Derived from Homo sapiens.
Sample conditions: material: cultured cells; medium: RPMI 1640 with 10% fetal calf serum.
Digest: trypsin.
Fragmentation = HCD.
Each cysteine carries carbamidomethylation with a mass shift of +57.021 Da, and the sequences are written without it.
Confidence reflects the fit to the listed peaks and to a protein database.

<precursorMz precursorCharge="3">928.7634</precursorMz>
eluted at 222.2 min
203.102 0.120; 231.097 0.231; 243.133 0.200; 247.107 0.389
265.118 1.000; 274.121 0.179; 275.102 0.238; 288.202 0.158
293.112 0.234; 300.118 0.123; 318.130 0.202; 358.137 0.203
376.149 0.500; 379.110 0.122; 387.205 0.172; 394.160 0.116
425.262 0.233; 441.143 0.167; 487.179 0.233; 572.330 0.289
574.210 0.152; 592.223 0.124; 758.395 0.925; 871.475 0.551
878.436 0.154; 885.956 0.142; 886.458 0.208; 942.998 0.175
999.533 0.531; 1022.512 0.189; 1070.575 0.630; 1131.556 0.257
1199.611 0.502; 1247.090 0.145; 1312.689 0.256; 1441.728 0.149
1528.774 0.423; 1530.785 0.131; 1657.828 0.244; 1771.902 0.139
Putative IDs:
* EYTESMCLLESELEAQLGEFHLR	99%
Elemental formula: C120H186N30O42S2 | Taxon: Homo sapiens | Observed mass: 2783.268 Da | Order not shown by the fragments: E1-Y2, S5-M6, C7-L8, G18-E19, L22-R23
Marked peaks: [(288.202, "y2"), (425.262, "y3"), (572.330, "y4"), (758.395, "y6"), (871.475, "y7"), (999.533, "y8"), (1070.575, "y9"), (1199.611, "y10"), (1312.689, "y11"), (1441.728, "y12"), (1528.774, "y13"), (1657.828, "y14"), (885.956, "y15²⁺"), (1022.512, "y17²⁺"), (1131.556, "y19²⁺"), (293.112, "b2"), (394.160, "b3"), (275.102, "b2-H2O"), (376.149, "b3-H2O"), (592.223, "b5-H2O"), (265.118, "a2"), (203.102, "TE-CO internal"), (231.097, "TE internal"), (243.133, "LE internal"), (274.121, "CL internal"), (300.118, "TES-H2O internal"), (318.130, "TES internal"), (379.110, "SMC internal"), (387.205, "CLL internal"), (886.458, "y15²⁺+i")]